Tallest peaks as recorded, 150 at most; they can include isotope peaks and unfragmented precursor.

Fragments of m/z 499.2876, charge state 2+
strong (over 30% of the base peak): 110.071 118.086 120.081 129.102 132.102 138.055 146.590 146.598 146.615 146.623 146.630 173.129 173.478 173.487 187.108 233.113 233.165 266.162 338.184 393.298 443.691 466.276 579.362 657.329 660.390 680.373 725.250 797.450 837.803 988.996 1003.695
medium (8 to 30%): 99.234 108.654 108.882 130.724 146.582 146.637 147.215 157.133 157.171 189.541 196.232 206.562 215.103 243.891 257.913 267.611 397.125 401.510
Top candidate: SLHKISVDV (very high, 99%)
Bonds covered: 6 of 8
Peak labels: 110.071 [imm. H], 118.086 [y(1)], 173.129 [a(2)], 215.103 [y(2)-H2O], 233.113 [y(2)], 338.184 [b(3)], 466.276 [b(4)], 579.362 [b(5)], 660.390 [y(6)], 797.450 [y(7)]

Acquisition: The sample was sourced from Homo sapiens. Experimental condition: run type: fraction series; strain: SK-N-MC expressing HLA-A*02:01; material: cells; health: Ewing sarcoma; treatment: untreated; extract: HLA class I peptides (bb7.2 immunoprecipitation); fraction: 7. Note that the peptides were measured with no protease digestion. Source instrument: Orbitrap Fusion.